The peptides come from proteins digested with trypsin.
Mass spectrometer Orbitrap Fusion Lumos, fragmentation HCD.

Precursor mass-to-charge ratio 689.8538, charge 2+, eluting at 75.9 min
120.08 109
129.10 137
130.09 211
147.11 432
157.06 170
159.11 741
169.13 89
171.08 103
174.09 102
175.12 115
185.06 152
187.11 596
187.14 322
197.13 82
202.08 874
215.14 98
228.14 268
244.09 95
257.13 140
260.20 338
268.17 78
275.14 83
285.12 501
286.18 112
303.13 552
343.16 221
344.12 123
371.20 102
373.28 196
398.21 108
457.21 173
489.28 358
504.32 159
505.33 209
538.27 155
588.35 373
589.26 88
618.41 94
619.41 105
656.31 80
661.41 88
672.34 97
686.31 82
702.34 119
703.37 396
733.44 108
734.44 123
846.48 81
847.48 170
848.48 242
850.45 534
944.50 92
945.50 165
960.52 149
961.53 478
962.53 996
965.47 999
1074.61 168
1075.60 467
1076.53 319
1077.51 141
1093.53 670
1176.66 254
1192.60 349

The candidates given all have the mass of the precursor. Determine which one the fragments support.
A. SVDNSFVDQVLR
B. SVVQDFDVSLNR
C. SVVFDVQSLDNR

B fits best.

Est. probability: 99%
Peak labels: 175.12 y1 | 489.28 y4 | 588.35 y5 | 703.37 y6 | 850.45 y7 | 965.47 y8 | 1093.53 y9 | 1192.60 y10 | 187.11 b2 | 286.18 b3 | 538.27 y9-H2O²⁺ | 268.17 b3-H2O | 159.11 a2 | 343.16 VQD internal | 120.08 imm. F